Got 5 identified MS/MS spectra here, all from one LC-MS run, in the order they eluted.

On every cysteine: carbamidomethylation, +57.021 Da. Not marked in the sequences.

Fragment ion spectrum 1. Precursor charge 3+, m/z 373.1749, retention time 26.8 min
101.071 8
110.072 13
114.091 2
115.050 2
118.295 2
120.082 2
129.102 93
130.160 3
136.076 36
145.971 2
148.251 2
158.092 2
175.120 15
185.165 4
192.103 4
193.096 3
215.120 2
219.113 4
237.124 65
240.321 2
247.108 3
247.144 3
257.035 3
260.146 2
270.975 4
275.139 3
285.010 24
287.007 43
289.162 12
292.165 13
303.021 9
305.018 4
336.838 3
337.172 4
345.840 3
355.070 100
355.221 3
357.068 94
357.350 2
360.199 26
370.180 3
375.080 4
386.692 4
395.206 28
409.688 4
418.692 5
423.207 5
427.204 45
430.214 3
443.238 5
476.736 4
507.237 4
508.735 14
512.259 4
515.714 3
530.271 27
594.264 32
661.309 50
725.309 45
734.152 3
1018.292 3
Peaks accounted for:
136.076,Imm-Y
158.092,y(1)-NH3
175.120,y(1)
237.124,a(2)
247.108,b(2)-H2O
289.162,y(2)
360.199,y(3)
395.206,y(7)-CH4SO++
418.692,y(7)-NH3++
423.207,internal YKM
427.204,y(7)++
443.238,y(4)-CH4SO
476.736,y(8)-CH4SO++
507.237,y(4)
508.735,y(8)++
530.271,y(5)-CH4SO
594.264,y(5)
661.309,y(6)-CH4SO
725.309,y(6)
Candidates, best first:
1. TYKMSM(+15.99)ANR | 99%

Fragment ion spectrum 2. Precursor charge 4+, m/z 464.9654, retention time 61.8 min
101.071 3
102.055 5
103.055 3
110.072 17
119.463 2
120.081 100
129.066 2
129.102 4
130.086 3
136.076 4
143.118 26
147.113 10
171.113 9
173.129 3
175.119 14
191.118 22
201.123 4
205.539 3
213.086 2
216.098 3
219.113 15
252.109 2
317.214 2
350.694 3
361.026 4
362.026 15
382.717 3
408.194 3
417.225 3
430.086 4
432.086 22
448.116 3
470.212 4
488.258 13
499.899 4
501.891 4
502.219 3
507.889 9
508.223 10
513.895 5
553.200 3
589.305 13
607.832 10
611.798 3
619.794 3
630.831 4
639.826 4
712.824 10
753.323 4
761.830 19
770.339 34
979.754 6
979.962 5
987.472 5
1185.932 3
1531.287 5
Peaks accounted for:
101.071,Imm-Q
102.055,Imm-E
110.072,Imm-H
120.081,Imm-F
143.118,internal AV-CO
171.113,internal AV
175.119,y(1)
191.118,a(2)
219.113,b(2)
252.109,internal NH
417.225,y(3)
488.258,y(4)
513.895,y(13)+++
589.305,y(5)
619.794,y(10)++
712.824,y(12)++
761.830,y(13)-NH3++
770.339,y(13)++
987.472,y(8)
Candidates, best first:
1. FAVN(+0.98)GENHNFHTANQR | 99%

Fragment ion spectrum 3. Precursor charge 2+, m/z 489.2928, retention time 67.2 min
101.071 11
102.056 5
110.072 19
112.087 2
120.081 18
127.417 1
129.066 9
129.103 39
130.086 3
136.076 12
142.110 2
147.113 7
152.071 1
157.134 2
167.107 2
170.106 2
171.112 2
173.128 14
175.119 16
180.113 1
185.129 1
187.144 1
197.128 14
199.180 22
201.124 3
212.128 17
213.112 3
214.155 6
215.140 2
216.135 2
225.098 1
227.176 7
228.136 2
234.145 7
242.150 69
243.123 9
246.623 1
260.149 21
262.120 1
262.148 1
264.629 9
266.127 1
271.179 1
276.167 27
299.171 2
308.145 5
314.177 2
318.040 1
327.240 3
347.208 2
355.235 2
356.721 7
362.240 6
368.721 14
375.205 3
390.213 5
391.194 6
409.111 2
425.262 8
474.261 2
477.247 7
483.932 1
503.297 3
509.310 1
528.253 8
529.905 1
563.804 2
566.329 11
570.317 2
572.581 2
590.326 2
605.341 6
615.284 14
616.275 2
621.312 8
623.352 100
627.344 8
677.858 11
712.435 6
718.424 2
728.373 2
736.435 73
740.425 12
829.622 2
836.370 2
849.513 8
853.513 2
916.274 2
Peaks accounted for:
101.071,a(2)
120.081,Imm-F
129.066,b(2)
129.103,y(1)-H2O
130.086,y(1)-NH3
147.113,y(1)
157.134,internal AI-CO
171.112,internal LG
185.129,internal AI
199.180,internal IL-CO
214.155,a(3)
216.135,y(2)-H2O
227.176,internal IL
228.136,internal LGG
234.145,y(2)
242.150,b(3)
262.120,internal GGF
327.240,a(4)
355.235,b(4)
362.240,y(3)
368.721,y(7)++
375.205,internal LGGF
390.213,internal GGFK
425.262,y(8)++
509.310,y(4)
566.329,y(5)
605.341,y(6)-H2O
623.352,y(6)
718.424,y(7)-H2O
736.435,y(7)
849.513,y(8)
Candidates, best first:
1. GAILGGFKSK | 99%

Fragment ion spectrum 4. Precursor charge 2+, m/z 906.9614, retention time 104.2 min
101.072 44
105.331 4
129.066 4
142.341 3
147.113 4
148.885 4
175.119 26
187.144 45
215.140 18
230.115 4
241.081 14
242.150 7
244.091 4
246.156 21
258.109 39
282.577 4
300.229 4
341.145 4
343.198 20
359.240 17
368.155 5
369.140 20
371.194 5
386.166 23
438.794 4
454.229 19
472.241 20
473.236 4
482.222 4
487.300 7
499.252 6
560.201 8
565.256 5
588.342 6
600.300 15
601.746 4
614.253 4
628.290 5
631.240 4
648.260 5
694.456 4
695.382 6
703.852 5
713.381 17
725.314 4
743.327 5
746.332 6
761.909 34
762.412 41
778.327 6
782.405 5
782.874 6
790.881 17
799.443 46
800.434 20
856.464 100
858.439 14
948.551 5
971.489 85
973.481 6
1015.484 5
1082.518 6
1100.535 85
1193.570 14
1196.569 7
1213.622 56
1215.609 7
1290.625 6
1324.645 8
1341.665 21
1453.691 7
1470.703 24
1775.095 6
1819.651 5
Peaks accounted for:
101.072,Imm-Q
175.119,y(1)
187.144,a(2)
215.140,b(2)
230.115,internal TQ
242.150,internal LQ
246.156,y(2)
258.109,internal QE
343.198,b(3)
359.240,y(3)
368.155,internal QEQ-H2O
371.194,internal LQE
386.166,internal QEQ
454.229,b(4)-H2O
472.241,b(4)
487.300,y(4)
499.252,internal LQEQ
588.342,y(5)
600.300,b(5)
713.381,b(6)
790.881,y(14)-H2O++
799.443,y(7)
856.464,y(8)
971.489,y(9)
1082.518,y(10)-H2O
1100.535,y(10)
1213.622,y(11)
1324.645,y(12)-NH3
1341.665,y(12)
1453.691,y(13)-NH3
Candidates, best first:
1. TLQEQLEN(+0.98)GPNTQLAR | 99%

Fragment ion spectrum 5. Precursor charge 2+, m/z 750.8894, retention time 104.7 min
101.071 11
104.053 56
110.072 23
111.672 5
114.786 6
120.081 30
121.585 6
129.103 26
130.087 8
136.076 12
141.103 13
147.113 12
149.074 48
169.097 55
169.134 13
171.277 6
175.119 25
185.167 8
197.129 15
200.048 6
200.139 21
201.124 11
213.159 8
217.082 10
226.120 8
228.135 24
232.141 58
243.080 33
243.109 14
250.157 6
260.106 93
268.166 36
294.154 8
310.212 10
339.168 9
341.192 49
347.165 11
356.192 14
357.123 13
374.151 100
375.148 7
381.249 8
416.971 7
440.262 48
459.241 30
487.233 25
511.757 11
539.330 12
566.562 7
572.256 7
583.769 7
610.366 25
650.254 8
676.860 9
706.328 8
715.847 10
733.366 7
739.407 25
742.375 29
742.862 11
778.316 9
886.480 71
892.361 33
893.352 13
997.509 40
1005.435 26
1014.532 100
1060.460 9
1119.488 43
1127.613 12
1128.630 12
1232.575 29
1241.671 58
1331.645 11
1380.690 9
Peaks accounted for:
101.071,Imm-Q
104.053,Imm-M
110.072,Imm-H
120.081,Imm-F
129.103,y(1)-H2O
130.087,y(1)-NH3
147.113,y(1)
200.139,internal NI-CO
228.135,internal NI
243.080,b(2)-NH3
243.109,internal QN
260.106,b(2)
294.154,internal VGH
341.192,y(3)
356.192,internal QNI
357.123,b(3)-NH3
374.151,b(3)
440.262,y(4)
459.241,a(4)
487.233,b(4)
539.330,y(5)
610.366,y(6)
676.860,y(12)-NH3++
739.407,y(7)
742.375,p-NH3++
886.480,y(8)
997.509,y(9)-NH3
1014.532,y(9)
1127.613,y(10)
1241.671,y(11)
Candidates, best first:
1. MQNIQFEAVVGHK | 90%

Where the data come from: Source species: Homo sapiens. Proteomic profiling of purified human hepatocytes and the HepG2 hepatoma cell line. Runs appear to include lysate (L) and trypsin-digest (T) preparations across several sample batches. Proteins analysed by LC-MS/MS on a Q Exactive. Sample conditions: method: Q Exactive, LC-MS/MS. The proteins had been digested by trypsin. Fragmentation | HCD.